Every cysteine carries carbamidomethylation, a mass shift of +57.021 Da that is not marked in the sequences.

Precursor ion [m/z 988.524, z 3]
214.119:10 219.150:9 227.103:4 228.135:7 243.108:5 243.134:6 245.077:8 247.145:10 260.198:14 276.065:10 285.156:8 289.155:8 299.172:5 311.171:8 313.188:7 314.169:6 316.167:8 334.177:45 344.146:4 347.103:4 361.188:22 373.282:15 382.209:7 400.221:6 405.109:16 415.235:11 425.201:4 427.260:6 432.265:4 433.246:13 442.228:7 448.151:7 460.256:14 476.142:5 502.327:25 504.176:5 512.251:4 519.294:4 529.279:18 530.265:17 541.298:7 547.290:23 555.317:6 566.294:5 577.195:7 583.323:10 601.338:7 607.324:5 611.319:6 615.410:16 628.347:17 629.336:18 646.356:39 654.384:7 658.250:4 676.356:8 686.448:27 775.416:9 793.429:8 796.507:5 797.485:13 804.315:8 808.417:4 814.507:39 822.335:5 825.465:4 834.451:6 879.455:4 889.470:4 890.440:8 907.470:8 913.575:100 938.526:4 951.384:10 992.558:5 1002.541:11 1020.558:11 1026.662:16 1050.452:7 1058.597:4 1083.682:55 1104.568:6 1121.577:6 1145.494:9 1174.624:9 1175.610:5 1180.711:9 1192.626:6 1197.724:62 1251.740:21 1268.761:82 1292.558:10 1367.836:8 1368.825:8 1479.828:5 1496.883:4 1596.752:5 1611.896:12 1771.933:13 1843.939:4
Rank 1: SVFVNVFGGITACDEVANGIVQALELLK
Confidence: 0.99
Molecular formula: C133H215N33O41S
Monoisotopic mass: 2962.5474 Da
Taxon: Streptomyces rimosus
Precursor neutral mass: 2962.550 Da
Ion assignments:
mz,ion
260.198,y2
373.282,y3
502.327,y4
615.410,y5
686.448,y6
814.507,y7
913.575,y8
1026.662,y9
1083.682,y10
1197.724,y11
1268.761,y12
1367.836,y13
1496.883,y14
1611.896,y15
1771.933,y16
334.177,b3
433.246,b4
547.290,b5
646.356,b6
793.429,b7
907.470,b9
1020.558,b10
1596.752,b15
797.485,y7-NH3
1251.740,y12-NH3
316.167,b3-H2O
415.235,b4-H2O
529.279,b5-H2O
530.265,b5-NH3
628.347,b6-H2O
629.336,b6-NH3
775.416,b7-H2O
890.440,b9-NH3
1002.541,b10-H2O
1104.568,b11-NH3
1174.624,b12-H2O
1175.610,b12-NH3
519.294,a5
992.558,a10
214.119,internal VN
219.150,internal VF-CO
228.135,internal VQ
243.108,internal ANG
243.134,internal LE
245.077,internal DE
247.145,internal VF
276.065,internal CD
285.156,internal VAN
299.172,internal VQA
313.188,internal VNV
314.169,internal ALE
344.146,internal DEV
347.103,internal ACD
361.188,internal FVN
405.109,internal CDE
427.260,internal ALEL
448.151,internal TACD
460.256,internal VFVN
504.176,internal CDEV

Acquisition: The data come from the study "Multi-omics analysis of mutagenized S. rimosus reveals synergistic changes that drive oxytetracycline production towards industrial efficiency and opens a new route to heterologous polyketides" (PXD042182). Organism of origin: Streptomyces rimosus subsp. rimosus. Sample conditions: material: cells. Cleavage enzyme: trypsin. Acquisition was done on Q Exactive HF. Multiply charged fragments may be listed at their singly charged m/z, since the data were charge-deconvoluted.